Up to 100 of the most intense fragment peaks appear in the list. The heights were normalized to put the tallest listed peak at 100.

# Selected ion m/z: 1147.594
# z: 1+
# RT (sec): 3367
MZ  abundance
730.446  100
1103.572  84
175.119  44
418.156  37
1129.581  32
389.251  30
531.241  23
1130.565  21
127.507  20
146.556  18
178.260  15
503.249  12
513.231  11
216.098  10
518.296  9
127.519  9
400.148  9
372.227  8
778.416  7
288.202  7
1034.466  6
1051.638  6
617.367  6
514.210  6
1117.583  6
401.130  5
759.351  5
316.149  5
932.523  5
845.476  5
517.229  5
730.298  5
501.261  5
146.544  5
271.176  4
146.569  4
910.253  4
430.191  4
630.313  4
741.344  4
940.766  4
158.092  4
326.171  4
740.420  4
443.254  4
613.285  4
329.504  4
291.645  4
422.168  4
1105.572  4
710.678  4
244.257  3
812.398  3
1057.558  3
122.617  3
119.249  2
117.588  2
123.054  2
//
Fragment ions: y1+ = 175.119 | b2+ = 216.098 | y2+ = 288.202 | SDI internal = 316.149 | y3+ = 389.251 | b4+ = 418.156 | NSDI internal = 430.191 | IVET internal = 443.254 | a5+ = 503.249 | b5-H2O+ = 513.231 | b5-NH3+ = 514.210 | y4+ = 518.296 | b5+ = 531.241 | b6-NH3+ = 613.285 | y5+ = 617.367 | b6+ = 630.313 | y6+ = 730.446 | b7-H2O+ = 741.344 | b7+ = 759.351 | y7+ = 845.476 | y8+ = 932.523 | p-H2O+ = 1129.581 | p-NH3+ = 1130.565
Rank 1: TNSDIVETLR
Confidence in the match: almost certain, 99%
Formula: C47H82N14O19
Matched intensity: 58%
Protein match: Myocyte-specific enhancer factor 2C (MEF2C, Q06413)
Taxon: Homo sapiens
Observed mass: 1146.587 Da

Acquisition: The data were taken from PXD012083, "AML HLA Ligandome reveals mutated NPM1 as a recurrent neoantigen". The analysed material came from Homo sapiens. Sample details: clinical group: acute myeloid leukemia; extract: HLA-bound peptides (immunoprecipitation). Undigested sample; no protease applied. The fragments were produced by HCD.